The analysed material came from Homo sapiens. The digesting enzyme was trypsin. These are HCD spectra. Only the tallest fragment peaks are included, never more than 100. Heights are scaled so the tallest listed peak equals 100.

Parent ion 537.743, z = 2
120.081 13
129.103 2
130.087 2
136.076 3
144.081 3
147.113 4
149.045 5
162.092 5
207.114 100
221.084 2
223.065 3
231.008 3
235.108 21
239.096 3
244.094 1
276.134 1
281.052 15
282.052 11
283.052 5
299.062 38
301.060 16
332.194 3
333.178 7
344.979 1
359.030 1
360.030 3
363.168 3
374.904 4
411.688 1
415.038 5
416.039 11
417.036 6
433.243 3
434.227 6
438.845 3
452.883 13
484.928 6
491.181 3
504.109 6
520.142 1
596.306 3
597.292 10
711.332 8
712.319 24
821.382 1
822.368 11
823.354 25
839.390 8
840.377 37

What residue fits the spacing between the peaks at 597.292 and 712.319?
The residue mass of aspartate (D) is 115.027, which matches the gap of 115.027.

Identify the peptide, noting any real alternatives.
SFQDYTGQ(+0.98)K (prob. 99%)

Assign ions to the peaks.
147.113 (y1); 333.178 (y3); 434.227 (y4); 597.292 (y5); 712.319 (y6); 840.377 (y7); 235.108 (b2); 363.168 (b3); 129.103 (y1-H2O); 130.087 (y1-NH3); 822.368 (y7-H2O); 823.354 (y7-NH3); 411.688 (y7-H2O^2); 207.114 (a2); 244.094 (QD internal); 276.134 (FQ internal); 120.081 (imm(F)); 136.076 (imm(Y))

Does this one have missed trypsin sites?
No site was missed.

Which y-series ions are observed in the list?
y1, y3, y4, y5, y6 and y7.

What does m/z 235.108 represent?
The ion b2 accounts for m/z 235.108: the first 2 residues (SF), charge 1+.

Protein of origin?
Zinc finger CCHC domain-containing protein 17 (ZCCHC17, Q9NP64), residues 114 to 122.